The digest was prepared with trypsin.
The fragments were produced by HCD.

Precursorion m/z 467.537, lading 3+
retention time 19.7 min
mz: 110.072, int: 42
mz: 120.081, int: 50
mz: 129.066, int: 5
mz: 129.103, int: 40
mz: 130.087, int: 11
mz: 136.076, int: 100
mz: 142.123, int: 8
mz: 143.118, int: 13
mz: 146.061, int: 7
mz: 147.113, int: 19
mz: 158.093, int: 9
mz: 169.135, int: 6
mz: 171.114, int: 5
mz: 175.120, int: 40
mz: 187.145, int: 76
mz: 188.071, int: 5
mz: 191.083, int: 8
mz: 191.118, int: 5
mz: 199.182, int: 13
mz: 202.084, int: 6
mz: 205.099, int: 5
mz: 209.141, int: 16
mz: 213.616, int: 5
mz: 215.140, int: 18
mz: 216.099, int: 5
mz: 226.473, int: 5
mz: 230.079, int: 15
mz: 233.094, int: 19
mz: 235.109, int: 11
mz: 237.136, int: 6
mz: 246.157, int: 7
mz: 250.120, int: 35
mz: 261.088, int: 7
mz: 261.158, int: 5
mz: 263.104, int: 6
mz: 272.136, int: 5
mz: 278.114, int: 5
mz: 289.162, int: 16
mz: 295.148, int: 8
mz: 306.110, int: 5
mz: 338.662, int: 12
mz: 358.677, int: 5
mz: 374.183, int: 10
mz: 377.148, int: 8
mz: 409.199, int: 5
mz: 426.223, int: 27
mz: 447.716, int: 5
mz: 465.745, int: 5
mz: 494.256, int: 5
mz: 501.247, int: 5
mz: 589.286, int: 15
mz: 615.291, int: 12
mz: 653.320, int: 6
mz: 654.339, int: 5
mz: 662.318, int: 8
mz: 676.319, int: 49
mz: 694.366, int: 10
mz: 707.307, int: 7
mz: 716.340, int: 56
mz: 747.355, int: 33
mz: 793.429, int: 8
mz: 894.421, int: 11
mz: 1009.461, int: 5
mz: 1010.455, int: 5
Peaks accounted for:
y1 +R	175.120
y2 +N	289.162
y3 +H	426.223
y3^2	213.616
y4 +Y	589.286
y4^2	295.148
y5 +S	676.319
y5^2	338.662
y6 +A	747.355
y6^2	374.183
y7 +F	894.421
y7^2	447.716
y8 +D	1009.461
b2 +NY	278.114
y1-NH3	158.093
y2-NH3	272.136
y3-NH3	409.199
y3-NH3^2	205.099
b2-NH3	261.088
a2	250.120
ND-CO internal	202.084
ND internal	230.079
DF-CO internal	235.109
DF internal	263.104
NDF internal	377.148
imm(H)	110.072
imm(F)	120.081
imm(Y)	136.076
y8 isotope	1010.455
Top candidate: NYNDFASYHNR
Reliability: 0.99
Modifications: none; Formula: C61H81N19O20; Monoisotopic mass: 1399.5905 Da; Bonds covered: 9 of 10; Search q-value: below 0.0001; Measured neutral mass: 1399.589 Da; Residues the ladder does not order: N1-Y2